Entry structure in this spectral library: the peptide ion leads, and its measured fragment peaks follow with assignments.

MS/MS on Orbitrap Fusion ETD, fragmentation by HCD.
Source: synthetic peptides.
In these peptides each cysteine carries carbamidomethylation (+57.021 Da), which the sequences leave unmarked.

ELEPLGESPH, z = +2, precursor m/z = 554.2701
102.055 16 = a1
110.071 5 = imm. H
120.081 5
129.102 3
136.076 3
156.077 14 = y1
178.217 3
181.097 2
183.149 14 = int PL-CO
197.128 26
211.144 6 = int PL
215.139 46 = a2
225.123 22 = b2-H2O
227.103 7 = int EP
235.119 4 = y2-H2O
243.134 27 = b2
253.129 25 = y2
294.182 3
320.159 5 = y6++
322.186 3
326.171 4
340.160 16 = y3
354.166 7 = b3-H2O
368.631 2
368.646 2
368.684 77 = y7++
372.177 7 = b3
397.207 3 = int EPLG
405.213 3
451.217 5 = b4-H2O
469.206 4 = y4
484.243 7 = int PLGES
508.221 4
526.225 54 = y5
581.294 4 = int PLGESP
639.308 18 = y6
718.354 6 = y7-H2O
736.362 100 = y7
847.394 11 = y8-H2O
865.402 11 = y8
Conf.: 99%

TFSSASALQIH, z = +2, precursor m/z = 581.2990
101.071 4 = imm. Q
110.071 4 = imm. H
120.081 12 = imm. F
129.102 3
136.075 2
156.077 12 = y1
176.107 2
177.102 2
201.123 2
207.113 2 = int FS-CO
221.128 100 = a2
228.098 3
235.106 2 = int FS
242.150 3 = int LQ
249.123 28 = b2
269.161 11 = y2
318.146 3 = b3-H2O
336.154 4 = b3
379.208 3 = y3-H2O
380.194 3 = y3-NH3
397.218 6 = y3
400.220 4 = int SALQ
405.177 2 = b4-H2O
458.202 3
499.252 3
510.304 9 = y4
513.308 3
517.260 4
558.287 2
572.294 4 = prec-H2O++
627.315 3
645.319 5
668.372 21 = y6
671.369 2
739.411 11 = y7
758.405 5
826.442 14 = y8
877.458 3
895.460 4 = y9-H2O
913.473 48 = y9
Conf.: 99%

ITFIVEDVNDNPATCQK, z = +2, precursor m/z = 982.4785
120.081 36 = imm. F
147.112 5 = y1
178.219 7
187.144 9 = a2
197.128 23 = b2-H2O
213.159 7 = int IV
215.139 13 = b2
229.117 5 = int VE
233.165 23 = int FI-CO
249.123 15 = int TF
258.144 5 = y2-NH3
261.159 16 = int FI
275.170 6 = y2
299.174 6
344.147 7 = int VED
344.196 100 = b3-H2O
360.228 6 = int FIV
362.207 50 = b3
435.201 29 = y3
443.266 10
447.294 23 = a4
461.274 20 = int TFIV
475.290 21 = b4
536.251 27 = y4
558.228 7 = int PATCQ
574.367 8
590.314 5
607.282 6 = y5
687.323 8
704.338 76 = y6
818.382 27 = y7
933.404 15 = y8
1030.430 5 = y9-NH3
1047.451 35 = y9
1146.514 15 = y10
1261.551 25 = y11
1372.572 6 = y12-H2O
1373.581 11
1390.588 33 = y12
1489.659 21 = y13
Conf.: 99%